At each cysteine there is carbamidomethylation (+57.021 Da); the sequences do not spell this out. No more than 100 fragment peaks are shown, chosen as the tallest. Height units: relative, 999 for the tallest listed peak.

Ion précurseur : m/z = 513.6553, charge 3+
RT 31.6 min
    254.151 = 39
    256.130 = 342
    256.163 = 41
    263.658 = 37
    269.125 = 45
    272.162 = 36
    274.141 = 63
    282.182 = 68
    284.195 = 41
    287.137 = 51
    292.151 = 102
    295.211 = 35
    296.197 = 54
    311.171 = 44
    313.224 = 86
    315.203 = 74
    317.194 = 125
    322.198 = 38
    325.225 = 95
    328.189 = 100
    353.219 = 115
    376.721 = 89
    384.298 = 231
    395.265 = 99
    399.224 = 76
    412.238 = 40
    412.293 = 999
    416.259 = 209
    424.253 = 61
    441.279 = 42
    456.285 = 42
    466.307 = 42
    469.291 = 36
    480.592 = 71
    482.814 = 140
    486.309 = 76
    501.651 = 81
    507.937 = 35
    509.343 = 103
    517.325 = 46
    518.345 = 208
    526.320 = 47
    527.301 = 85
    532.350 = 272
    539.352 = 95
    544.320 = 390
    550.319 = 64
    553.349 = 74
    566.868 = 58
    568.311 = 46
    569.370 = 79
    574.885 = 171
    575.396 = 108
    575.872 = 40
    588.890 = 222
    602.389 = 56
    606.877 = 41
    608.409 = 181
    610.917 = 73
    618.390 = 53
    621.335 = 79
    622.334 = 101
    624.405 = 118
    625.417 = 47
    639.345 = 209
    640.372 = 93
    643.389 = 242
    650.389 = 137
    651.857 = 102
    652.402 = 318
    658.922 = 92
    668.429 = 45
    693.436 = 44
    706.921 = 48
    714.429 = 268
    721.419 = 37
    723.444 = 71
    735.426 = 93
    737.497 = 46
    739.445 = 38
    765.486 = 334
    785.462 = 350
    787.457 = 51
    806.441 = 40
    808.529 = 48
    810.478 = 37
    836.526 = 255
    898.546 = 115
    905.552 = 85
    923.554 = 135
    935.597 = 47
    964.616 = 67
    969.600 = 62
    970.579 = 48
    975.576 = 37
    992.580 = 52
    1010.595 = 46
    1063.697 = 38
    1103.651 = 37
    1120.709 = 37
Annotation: 254.15 = internal LAS-H2O; 272.16 = internal LAS; 274.14 = y3-H2O; 284.20 = internal LAV; 292.15 = y3; 295.21 = b3-H2O; 296.20 = b3-NH3; 313.22 = b3; 325.23 = internal PVK; 328.19 = internal LDV; 384.30 = a4; 395.27 = b4-NH3; 399.22 = internal DVLA; 412.29 = b4; 456.29 = internal VKLD; 482.81 = b9++; 509.34 = b5; 532.35 = b10++; 588.89 = b11++; 608.41 = b6; 624.41 = b12++; 652.40 = internal PVKLDV; 658.92 = b13-H2O++; 964.62 = b9; 1063.70 = b10
Shortlist:
#1 KLAVPVKLDVLASSV 0.99
Molecular formula: C71H127N17O20 | Precursor error: -0.2 ppm | Matched intensity: 34% | Bonds covered: 8 of 14 | Measured neutral mass: 1537.944 Da | Residues whose order the peaks leave open: K1-A3, K7-D9, S13-V15
Likely also present: NTAPAIALAAVQVAAR, charge 3, m/z 512.97; its peaks: 287.14 = b3; 317.19 = y3; 416.26 = y4; 544.32 = y5; 568.31 = b6; 639.35 = b7; 643.39 = y6; 714.43 = y7; 785.46 = y8; 898.55 = y9

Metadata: The sample was obtained from Myxococcus xanthus DK 1622. Sample details: strain: DK1622 background; material: cells. Digestion enzyme: trypsin. Spectra from Orbitrap Exploris 480, fragmentation method HCD.